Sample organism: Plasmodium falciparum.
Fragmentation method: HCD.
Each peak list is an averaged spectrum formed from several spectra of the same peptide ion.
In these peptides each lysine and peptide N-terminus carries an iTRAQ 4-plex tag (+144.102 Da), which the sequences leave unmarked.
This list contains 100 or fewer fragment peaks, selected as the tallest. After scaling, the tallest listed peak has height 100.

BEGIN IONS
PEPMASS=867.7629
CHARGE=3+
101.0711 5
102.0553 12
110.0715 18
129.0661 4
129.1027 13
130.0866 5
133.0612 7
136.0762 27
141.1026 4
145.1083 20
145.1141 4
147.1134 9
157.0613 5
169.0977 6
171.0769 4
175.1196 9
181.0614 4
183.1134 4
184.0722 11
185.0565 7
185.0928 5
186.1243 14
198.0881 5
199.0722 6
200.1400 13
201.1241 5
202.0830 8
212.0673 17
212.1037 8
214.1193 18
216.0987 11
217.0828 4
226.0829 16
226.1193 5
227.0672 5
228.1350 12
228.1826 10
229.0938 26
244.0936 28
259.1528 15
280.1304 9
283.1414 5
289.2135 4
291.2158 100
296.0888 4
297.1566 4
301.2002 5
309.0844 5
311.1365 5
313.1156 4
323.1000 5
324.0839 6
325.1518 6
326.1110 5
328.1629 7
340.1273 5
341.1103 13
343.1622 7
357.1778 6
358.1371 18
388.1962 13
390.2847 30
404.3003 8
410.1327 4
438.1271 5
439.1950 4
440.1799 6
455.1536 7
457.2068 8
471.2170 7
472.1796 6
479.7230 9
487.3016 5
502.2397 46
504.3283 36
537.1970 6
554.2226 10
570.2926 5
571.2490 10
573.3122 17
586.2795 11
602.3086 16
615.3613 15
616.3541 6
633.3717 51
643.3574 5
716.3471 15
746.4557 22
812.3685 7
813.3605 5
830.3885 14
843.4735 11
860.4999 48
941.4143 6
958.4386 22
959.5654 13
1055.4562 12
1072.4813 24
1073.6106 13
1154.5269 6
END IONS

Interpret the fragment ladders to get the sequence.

Precursor m/z 867.7629, charge 3+, neutral mass 2600.267 Da.

y series, C-terminal residue first, counted from water plus a proton (19.018):
y1 291.2158: +272.1980 = K(+144.10)
y2 390.2847: +99.0689 = V
y3 504.3283: +114.0436 = N
y4 633.3717: +129.0434 = E
y5 746.4557: +113.0840 = L/I
y6 860.4999: +114.0442 = N
y7 959.5654: +99.0655 = V
y8 1073.6106: +114.0452 = N
Last y -> MH+ (whole peptide): 1527.66 = an unresolved gap

Series: b; read from: N-terminus; start: a proton (1.007):
b1 259.1528: +258.1455 = N with the terminal +144.10
b2 388.1962: +129.0434 = E
b3 502.2397: +114.0435 = N
b? 958.4386: +456.1989 = an unresolved gap
b? 1072.4813: +114.0427 = N

Joining the ladders at b 1072.4813 and y 1073.6106: 456.19 = an unresolved gap

Sequence with mass gaps: NEN[gap 456.1989]N[gap 456.19]NVNLENVK. L stands for leucine or isoleucine, which have the same mass.

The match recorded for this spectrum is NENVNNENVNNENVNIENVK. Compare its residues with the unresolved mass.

- VNNE: calculated 456.197, observed 456.1989
- VNNE: calculated 456.197, observed 456.19
Total: 2600.267 Da calculated, 2600.267 Da from the precursor.

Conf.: near certain
Fragment assignments: y1 +K (291.2158), y2 +V (390.2847), y3 +N (504.3283), y4 +E (633.3717), y5 +I (746.4557), y6 +N (860.4999), y7 +V (959.5654), y8 +N (1073.6106), b1 +N (259.1528), b2 +E (388.1962), b3 +N (502.2397), b7 (958.4386), b8 +N (1072.4813), y3-NH3 (487.3016), y4-H2O (615.3613), y6-NH3 (843.4735), b6-NH3 (812.3685), b7-NH3 (941.4143), b8-NH3 (1055.4562), b9-NH3 (1154.5269), int. NV-CO (186.1243), int. NI-CO (200.1400), int. NV (214.1193), int. EN-CO (216.0987), int. EN-H2O (226.0829), int. NI (228.1350), int. NN (229.0938), int. EN (244.0936), int. ENV-H2O (325.1518), int. NVN (328.1629), int. NNE-H2O (340.1273), int. ENV (343.1622), int. NIE (357.1778), int. NNE (358.1371), int. ENVN (457.2068), int. NIEN (471.2170), int. NNEN (472.1796), Imm-E (102.0553), intact tag (145.1083), y4-H2O iso1 (616.3541), b6-NH3 iso1 (813.3605)